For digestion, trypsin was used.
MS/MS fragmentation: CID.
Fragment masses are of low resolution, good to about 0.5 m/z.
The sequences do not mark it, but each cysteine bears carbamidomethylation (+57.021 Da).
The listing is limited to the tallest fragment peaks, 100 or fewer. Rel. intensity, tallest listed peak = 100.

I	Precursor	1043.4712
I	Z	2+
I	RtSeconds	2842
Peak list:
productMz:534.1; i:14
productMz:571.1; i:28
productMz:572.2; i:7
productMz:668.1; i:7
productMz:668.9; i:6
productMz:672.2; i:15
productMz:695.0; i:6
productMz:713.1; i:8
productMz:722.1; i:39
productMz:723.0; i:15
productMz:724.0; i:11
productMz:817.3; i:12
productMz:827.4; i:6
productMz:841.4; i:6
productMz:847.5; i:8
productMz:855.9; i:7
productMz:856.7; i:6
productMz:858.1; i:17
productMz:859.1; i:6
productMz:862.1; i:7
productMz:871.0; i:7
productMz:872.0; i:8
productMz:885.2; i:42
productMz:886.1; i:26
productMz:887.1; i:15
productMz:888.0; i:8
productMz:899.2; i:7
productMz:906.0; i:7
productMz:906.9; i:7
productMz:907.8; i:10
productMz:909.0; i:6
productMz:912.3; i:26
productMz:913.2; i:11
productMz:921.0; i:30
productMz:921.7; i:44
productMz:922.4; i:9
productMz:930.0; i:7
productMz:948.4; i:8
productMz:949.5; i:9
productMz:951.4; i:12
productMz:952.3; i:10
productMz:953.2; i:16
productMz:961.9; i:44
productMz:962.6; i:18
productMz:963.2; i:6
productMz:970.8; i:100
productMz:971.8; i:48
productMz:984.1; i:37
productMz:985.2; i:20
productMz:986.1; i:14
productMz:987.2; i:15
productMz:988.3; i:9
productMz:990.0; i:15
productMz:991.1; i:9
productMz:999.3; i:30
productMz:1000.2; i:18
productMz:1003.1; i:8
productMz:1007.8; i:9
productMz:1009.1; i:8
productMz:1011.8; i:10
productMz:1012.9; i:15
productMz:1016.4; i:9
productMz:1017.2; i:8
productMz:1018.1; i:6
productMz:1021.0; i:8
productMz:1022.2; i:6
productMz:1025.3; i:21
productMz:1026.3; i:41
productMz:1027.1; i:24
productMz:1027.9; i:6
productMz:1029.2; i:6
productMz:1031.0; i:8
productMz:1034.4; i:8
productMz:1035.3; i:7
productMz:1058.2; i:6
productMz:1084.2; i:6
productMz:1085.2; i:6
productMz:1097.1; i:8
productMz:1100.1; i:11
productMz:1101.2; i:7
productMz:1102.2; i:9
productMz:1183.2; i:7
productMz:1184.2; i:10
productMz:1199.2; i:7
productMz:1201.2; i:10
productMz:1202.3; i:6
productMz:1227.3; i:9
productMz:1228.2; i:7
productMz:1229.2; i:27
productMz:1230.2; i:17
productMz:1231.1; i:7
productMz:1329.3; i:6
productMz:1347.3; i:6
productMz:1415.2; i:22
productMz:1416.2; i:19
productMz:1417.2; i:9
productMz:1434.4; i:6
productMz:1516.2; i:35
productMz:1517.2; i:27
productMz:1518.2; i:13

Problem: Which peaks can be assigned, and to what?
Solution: y(4) 534.1 | y(6) 722.1 | y(7) 885.2 | y(8) 984.1 | y(16)++ 907.8 | y(17)++ 951.4 | b(11) 1102.2 | b(12) 1201.2 | b(9)-NH3 871.0 | b(11)-H2O 1084.2 | b(11)-NH3 1085.2 | prec-H2O++ 1034.4 | y(6) isotope 723.0 | y(7) isotope 886.1 | y(8) isotope 985.2 | b(12) isotope 1202.3

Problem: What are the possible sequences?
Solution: IASSNGNDETIVYGMAQCR (near certain, 99%)

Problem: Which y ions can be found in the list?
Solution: y4, y6, y7, y8, y16 and y17.

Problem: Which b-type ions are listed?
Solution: b11 and b12.

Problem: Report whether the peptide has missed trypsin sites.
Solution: It has none.